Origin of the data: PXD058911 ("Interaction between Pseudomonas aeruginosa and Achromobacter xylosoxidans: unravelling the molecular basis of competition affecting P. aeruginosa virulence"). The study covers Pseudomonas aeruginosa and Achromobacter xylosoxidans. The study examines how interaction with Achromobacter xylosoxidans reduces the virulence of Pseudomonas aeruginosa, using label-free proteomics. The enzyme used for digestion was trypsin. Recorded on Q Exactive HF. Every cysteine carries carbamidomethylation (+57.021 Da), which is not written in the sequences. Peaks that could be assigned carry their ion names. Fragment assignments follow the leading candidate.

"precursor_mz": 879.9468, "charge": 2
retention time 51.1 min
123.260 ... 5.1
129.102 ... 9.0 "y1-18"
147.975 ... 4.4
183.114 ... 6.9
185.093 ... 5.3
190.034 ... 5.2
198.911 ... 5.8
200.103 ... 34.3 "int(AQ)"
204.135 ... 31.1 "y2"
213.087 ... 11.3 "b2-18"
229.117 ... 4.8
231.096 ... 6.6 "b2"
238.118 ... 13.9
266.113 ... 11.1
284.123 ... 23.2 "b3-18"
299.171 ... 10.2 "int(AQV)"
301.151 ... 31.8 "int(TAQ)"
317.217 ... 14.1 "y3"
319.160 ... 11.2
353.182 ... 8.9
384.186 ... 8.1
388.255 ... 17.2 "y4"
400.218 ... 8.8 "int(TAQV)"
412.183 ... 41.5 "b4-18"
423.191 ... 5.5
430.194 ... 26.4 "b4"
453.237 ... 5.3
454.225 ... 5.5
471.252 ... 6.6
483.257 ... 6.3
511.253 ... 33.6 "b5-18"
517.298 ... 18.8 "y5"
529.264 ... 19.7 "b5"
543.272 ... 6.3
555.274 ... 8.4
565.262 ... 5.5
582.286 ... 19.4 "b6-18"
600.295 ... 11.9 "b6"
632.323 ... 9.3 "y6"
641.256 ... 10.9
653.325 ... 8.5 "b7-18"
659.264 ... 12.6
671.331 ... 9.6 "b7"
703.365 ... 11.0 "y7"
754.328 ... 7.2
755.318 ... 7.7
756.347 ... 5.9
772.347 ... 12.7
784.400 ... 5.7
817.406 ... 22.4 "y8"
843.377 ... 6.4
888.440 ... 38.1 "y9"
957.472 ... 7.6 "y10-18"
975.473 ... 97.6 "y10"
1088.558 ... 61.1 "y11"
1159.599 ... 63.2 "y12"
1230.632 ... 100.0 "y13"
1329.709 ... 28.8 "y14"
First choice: ETAQVAALSANADEAIGK
Confidence in the match: very high
Other contenders: none in contention
PTMs: none
Calculated mass: 1757.8796 Da
Precursor error: -0.3 ppm
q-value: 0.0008
Source protein: Chaperonin GroEL (groEL, A0A1R1JRB9)
Protein positions: 143-160
Organism: Alcaligenes xylosoxydans
Precursor neutral mass: 1757.879 Da